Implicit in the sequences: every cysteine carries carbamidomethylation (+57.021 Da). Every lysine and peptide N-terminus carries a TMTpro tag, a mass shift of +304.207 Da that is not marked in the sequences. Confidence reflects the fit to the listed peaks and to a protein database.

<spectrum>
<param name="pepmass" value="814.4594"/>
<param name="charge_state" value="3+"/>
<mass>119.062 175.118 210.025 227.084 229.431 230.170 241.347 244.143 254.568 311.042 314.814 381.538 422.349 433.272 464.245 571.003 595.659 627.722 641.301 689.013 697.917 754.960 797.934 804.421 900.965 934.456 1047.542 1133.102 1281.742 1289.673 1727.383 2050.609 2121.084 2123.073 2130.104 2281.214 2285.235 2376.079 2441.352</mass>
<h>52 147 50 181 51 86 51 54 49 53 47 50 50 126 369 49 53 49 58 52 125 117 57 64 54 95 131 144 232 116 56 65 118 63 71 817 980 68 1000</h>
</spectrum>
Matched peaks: 175.118 is y1, 433.272 is b1, 464.245 is y4, 697.917 is b6²⁺, 934.456 is y8, 1047.542 is y9, 1281.742 is b5, 1289.673 is y11, 2441.352 is precursor
Hits:
1. QTKWELLQQVDTSTR, probability 99%
Modified residues: only the fixed ones; Calculated mass: 2440.3571 Da; Precursor error: -0.3 ppm; Share of listed intensity explained: 39%; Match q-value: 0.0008; Neutral mass: 2440.356 Da; Cleavage: one end was not made by the enzyme; Stretches of unproven order: T2-W4, Q8-D11, T12-T14

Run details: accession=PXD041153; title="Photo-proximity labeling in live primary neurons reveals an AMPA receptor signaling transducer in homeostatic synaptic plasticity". The sample derives from Rattus norvegicus. Photo-proximity labeling with antibody-conjugated flavin photocatalysts was used in live primary rat neurons to biotinylate and recover proteins near the GluA1 subunit of AMPA receptors. Enriched proteins were quantified by TMT multiplexed proteomics to find interactors, leading to a calcium sensor involved in homeostatic plasticity. Conditions of this sample: material: primary neurons. Digestion enzyme: trypsin. MS instrument: Orbitrap Exploris 480. Processing: isotope clusters collapsed and converted to charge 1; other peaks left as measured.